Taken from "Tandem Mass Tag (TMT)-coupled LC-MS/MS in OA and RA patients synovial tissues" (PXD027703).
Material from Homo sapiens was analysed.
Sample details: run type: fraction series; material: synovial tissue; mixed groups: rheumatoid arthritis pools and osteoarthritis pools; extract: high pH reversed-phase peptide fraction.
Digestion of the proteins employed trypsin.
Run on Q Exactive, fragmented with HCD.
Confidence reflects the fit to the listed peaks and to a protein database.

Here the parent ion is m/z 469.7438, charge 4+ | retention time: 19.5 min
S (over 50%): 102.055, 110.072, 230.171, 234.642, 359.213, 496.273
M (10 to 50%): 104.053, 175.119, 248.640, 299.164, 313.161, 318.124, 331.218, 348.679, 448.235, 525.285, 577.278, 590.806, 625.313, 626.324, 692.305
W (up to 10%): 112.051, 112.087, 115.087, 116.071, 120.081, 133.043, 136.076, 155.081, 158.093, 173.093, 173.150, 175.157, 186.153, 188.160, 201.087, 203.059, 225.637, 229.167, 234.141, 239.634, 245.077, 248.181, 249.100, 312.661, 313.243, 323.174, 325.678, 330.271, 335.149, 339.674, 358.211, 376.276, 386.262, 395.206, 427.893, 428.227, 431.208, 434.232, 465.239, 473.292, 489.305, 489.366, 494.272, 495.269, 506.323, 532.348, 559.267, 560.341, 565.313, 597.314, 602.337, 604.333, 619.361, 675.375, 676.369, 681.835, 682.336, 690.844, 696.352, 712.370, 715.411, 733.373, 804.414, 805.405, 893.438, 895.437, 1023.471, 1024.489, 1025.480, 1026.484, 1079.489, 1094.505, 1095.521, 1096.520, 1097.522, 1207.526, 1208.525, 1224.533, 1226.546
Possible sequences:
- [TMT6plex]-EHEAMK[TMT6plex]DELC[Carbamidomethyl]R (almost certain)
Mods: a TMT 6/10/11-plex tag on the N-terminus, a TMT 6/10/11-plex tag on K6 and carbamidomethylation on C10 | Mass error: +4.1 ppm | From protein: Microfibrillar-associated protein 5 (MFAP5, Q13361) | Location: 131-141 | Species: Homo sapiens
Peak labels: 102.055 (immonium E), 104.053 (immonium M), 110.072 (immonium H), 112.087 (immonium R-NH3), 133.043 (immonium C(cam)), 158.093 (y1-NH3), 173.093 (int. EA-CO), 175.119 (y1), 201.087 (int. EA), 230.171 (whole tag), 239.634 (b2-H2O^2+), 245.077 (int. DE), 248.640 (b2^2+), 313.161 (b3^2+), 318.124 (y2-NH3), 331.218 (a1), 335.149 (y2), 339.674 (b4-H2O^2+), 348.679 (b4^2+), 359.213 (b1), 431.208 (y3-NH3), 448.235 (y3), 465.239 (prec-H2O^4+), 473.292 (int. K[TMT6plex]D), 489.305 (int. MK[TMT6plex]), 496.273 (b2), 525.285 (y6^2+), 559.267 (y4-H2O), 560.341 (int. AMK[TMT6plex]), 577.278 (y4), 590.806 (y7^2+), 602.337 (int. K[TMT6plex]DE), 604.333 (int. MK[TMT6plex]D), 625.313 (b3), 626.324 (y8^2+), 675.375 (int. AMK[TMT6plex]D), 681.835 (y9-H2O^2+), 682.336 (y9-NH3^2+), 690.844 (y9^2+), 692.305 (y5), 696.352 (b4), 733.373 (int. MK[TMT6plex]DE)